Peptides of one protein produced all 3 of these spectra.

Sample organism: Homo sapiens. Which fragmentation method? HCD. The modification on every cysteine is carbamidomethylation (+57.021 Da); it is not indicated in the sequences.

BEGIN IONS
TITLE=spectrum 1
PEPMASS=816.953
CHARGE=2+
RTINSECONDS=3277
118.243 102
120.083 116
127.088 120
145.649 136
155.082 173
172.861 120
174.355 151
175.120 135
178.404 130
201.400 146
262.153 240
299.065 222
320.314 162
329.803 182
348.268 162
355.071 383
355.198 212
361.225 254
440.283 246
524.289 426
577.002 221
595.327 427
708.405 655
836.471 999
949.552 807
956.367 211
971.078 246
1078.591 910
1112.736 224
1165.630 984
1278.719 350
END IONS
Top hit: VTGPLSELQIAYVSR
Posterior probability: 0.99
Alternative assignments: none in contention
Annotated peaks:
127.088	int GP-CO
155.082	int GP
175.120	y1
262.153	y2
355.198	b4
361.225	y3
524.289	y4
595.327	y5
708.405	y6
836.471	y7
949.552	y8
1078.591	y9
1165.630	y10
1278.719	y11

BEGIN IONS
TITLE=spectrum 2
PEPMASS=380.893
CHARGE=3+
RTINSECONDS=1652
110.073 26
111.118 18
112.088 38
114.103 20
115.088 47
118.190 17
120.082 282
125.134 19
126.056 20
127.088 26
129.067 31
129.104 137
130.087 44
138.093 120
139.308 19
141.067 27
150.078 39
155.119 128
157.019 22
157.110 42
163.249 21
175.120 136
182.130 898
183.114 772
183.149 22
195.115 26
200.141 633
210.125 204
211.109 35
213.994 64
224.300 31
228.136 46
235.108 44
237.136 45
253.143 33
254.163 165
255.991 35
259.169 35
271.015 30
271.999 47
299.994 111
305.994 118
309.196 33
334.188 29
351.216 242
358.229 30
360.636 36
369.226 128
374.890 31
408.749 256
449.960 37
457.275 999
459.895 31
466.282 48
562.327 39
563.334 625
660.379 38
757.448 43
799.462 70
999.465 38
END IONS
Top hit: QVPPRPPPPR
Posterior probability: 0.99
Alternative assignments: none in contention
Annotated peaks:
112.088	Imm-R-NH3
157.110	y1-H2O
175.120	y1
195.115	int PP
200.141	a2
210.125	b2-H2O
211.109	b2-NH3
228.136	b2
254.163	y2-H2O
351.216	y3-H2O
369.226	y3
374.890	precursor-H2O+++
408.749	y7++
457.275	y8++
466.282	y4
563.334	y5
799.462	y7-NH3

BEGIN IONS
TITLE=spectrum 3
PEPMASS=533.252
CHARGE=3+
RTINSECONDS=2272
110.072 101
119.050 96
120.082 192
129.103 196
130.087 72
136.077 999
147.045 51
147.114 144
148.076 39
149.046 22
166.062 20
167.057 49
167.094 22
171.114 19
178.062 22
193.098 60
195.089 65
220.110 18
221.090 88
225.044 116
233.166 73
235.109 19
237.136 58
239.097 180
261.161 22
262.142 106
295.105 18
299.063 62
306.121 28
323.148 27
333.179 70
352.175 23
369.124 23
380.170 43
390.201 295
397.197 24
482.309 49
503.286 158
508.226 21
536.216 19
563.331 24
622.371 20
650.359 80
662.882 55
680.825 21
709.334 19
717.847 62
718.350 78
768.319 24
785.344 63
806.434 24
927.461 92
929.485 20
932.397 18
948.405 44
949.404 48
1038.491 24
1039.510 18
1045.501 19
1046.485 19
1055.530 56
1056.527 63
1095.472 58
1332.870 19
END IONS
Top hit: YGQGHQGGYFLGAN(deam)K
Posterior probability: 0.99
Alternative assignments: none in contention
Annotated peaks:
110.072	Imm-H
120.082	Imm-F
129.103	y1-H2O
130.087	y1-NH3
136.077	Imm-Y
147.114	y1
167.094	y3++
171.114	int LG
193.098	a2
195.089	int GH
221.090	b2
233.166	int FL-CO
261.161	int FL
262.142	y2
323.148	int QGH
333.179	y3
380.170	int GQGH
390.201	y4
503.286	y5
650.359	y6
680.825	y13-NH3++
709.334	y14-NH3++
717.847	y14++
718.350	y14++ isotope
768.319	b8-NH3
785.344	b8
927.461	y9
948.405	b9
949.404	b9 isotope
1038.491	y10-NH3
1055.530	y10
1056.527	y10 isotope
1095.472	b10

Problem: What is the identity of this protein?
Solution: Mitogen-activated protein kinase kinase kinase kinase 3 (MAP4K3, Q8IVH8).

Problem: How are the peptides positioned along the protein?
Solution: VTGPLSELQIAYVSR (104-118), YGQGHQGGYFLGANK (379-393), QVPPRPPPPR (473-482).

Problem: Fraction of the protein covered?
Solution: Coverage 4% (40/894 residues).